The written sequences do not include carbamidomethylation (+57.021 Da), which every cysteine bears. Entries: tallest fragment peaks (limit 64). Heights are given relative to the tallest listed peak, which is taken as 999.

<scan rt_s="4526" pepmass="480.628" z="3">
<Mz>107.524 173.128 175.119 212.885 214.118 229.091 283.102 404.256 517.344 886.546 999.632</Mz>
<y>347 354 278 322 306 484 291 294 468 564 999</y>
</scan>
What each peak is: 175.119 y1; 214.118 internal-NV; 229.091 internal-NN; 404.256 y3; 517.344 y4; 886.546 y8; 999.632 y9
Top candidate: INNVLGQALLTKR (confidence 90%)
Calculated mass: 1438.8620 Da; Share of listed intensity explained: 72%; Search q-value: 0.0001; Order taken from the database: I1-V4, G6-L9, T11-K12

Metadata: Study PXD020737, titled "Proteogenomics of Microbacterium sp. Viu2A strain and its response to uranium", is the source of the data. organism=Microbacterium sp. Protein digestion was performed with trypsin. Acquisition was done on Q Exactive HF.